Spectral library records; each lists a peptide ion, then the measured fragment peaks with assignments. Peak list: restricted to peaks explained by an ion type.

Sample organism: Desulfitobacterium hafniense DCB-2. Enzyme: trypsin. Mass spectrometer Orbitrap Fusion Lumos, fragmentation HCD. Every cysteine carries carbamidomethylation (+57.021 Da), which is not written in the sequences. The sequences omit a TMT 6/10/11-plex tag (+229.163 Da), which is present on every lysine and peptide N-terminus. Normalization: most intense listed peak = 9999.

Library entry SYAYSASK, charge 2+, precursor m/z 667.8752
136.076, 1393 "imm(Y)"
207.114, 370 "internal YA-CO"
230.171, 9999 "tag ion"
235.109, 487 "internal YA"
251.103, 388 "internal YS"
289.209, 1727 "a1+"
317.204, 4545 "b1+"
376.278, 2125 "y1+"
452.274, 2514 "a2+"
462.258, 445 "b2-H2O+"
463.311, 2800 "y2+"
480.269, 3369 "b2+"
523.311, 1561 "a3+"
534.348, 1328 "y3+"
551.307, 4116 "b3+"
621.381, 2065 "y4+"
686.376, 796 "a4+"
714.371, 2925 "b4+"
773.410, 383 "a5+"
783.392, 459 "b5-H2O+"
784.445, 2395 "y5+"
801.402, 1968 "b5+"
854.431, 298 "b6-H2O+"
855.482, 1158 "y6+"
872.439, 696 "b6+"
959.473, 752 "b7+"
1018.549, 656 "y7+"
Estimated confidence: 0.99

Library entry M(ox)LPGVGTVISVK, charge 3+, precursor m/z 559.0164
173.129, 646 "internal TV-CO"
201.124, 532 "internal TV"
230.171, 3418 "tag ion"
376.278, 6386 "y1+"
377.208, 1395 "b1+"
426.294, 1265 "b2-CH4SO+"
462.297, 500 "a2+"
475.347, 3801 "y2+"
490.293, 4191 "b2+"
544.368, 385 "y3-H2O+"
562.380, 9999 "y3+"
580.369, 1001 "b4-CH4SO+"
644.368, 4560 "b4+"
675.464, 5571 "y4+"
679.438, 1008 "b5-CH4SO+"
715.441, 809 "a5+"
736.459, 897 "b6-CH4SO+"
743.436, 2300 "b5+"
774.532, 500 "y5+"
800.458, 1918 "b6+"
837.508, 1200 "b7-CH4SO+"
873.511, 376 "a7+"
883.495, 3115 "b7-H2O+"
901.506, 2920 "b7+"
936.576, 359 "b8-CH4SO+"
937.581, 361 "b8-CH4SO+ isotope"
1000.575, 844 "b8+"
Estimated confidence: 0.99

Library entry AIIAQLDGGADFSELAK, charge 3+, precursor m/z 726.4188
101.072, 578 "imm(Q)"
120.082, 3286 "imm(F)"
173.057, 371 "internal DG"
186.089, 558 "internal GGA"
187.073, 351 "internal AD"
189.088, 294 "internal SE-CO"
199.073, 371 "internal SE-H2O"
200.104, 957 "internal AQ"
217.084, 807 "internal SE"
217.099, 586 "internal FS-H2O"
229.120, 500 "internal LD"
230.079, 1156 "internal DGG"
230.172, 3334 "tag ion"
235.110, 1437 "internal FS"
244.095, 596 "internal GAD"
263.105, 390 "internal DF"
273.215, 636 "a1+"
286.142, 654 "internal LDG"
301.117, 1780 "internal DGGA"
301.210, 2372 "b1+"
357.180, 411 "internal QLD"
376.279, 7173 "y1+"
386.300, 1159 "a2+"
414.295, 5985 "b2+"
447.317, 9999 "y2+"
499.385, 623 "a3+"
527.380, 9596 "b3+"
560.402, 5873 "y3+"
570.423, 369 "a4+"
598.418, 8602 "b4+"
671.435, 669 "y4-H2O+"
689.445, 2704 "y4+"
758.467, 369 "y5-H2O+"
776.478, 5042 "y5+"
811.567, 325 "a6+"
839.562, 2390 "b6+"
923.547, 1525 "y6+"
937.564, 304 "b7-NH3+"
954.589, 3436 "b7+"
1011.612, 936 "b8+"
1038.575, 1455 "y7+"
1068.633, 1386 "b9+"
1139.671, 730 "b10+"
1223.656, 384 "y10+"
1237.682, 317 "b11-NH3+"
1254.698, 1960 "b11+"
Estimated confidence: 0.99

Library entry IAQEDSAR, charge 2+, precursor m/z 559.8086
102.056, 277 "imm(E)"
112.088, 506 "imm(R-NH3)"
158.094, 2540 "y1-NH3+"
159.078, 533 "internal SA"
175.120, 6010 "y1+"
200.105, 906 "internal AQ"
229.131, 1014 "y2-NH3+"
230.172, 7760 "tag ion"
246.158, 801 "y2+"
258.111, 268 "internal QE"
315.180, 463 "y3-H2O+"
315.262, 2787 "a1+"
316.164, 734 "y3-NH3+"
329.148, 392 "internal AQE"
333.191, 9999 "y3+"
343.257, 3310 "b1+"
373.139, 294 "internal QED"
386.300, 390 "a2+"
414.295, 2800 "b2+"
431.192, 557 "y4-NH3+"
444.176, 316 "internal AQED"
448.219, 1745 "y4+"
514.359, 559 "a3+"
542.355, 2903 "b3+"
550.803, 450 "precursor-H2O++"
577.262, 485 "y5+"
643.403, 696 "a4+"
654.371, 412 "b4-NH3+"
671.398, 2114 "b4+"
688.295, 363 "y6-NH3+"
705.321, 797 "y6+"
759.333, 285 "y7-NH3+"
769.399, 275 "b5-NH3+"
776.359, 4937 "y7+"
786.425, 7314 "b5+"
845.463, 608 "a6+"
855.447, 941 "b6-H2O+"
873.458, 2526 "b6+"
916.499, 623 "a7+"
944.498, 470 "b7+"
Estimated confidence: 0.99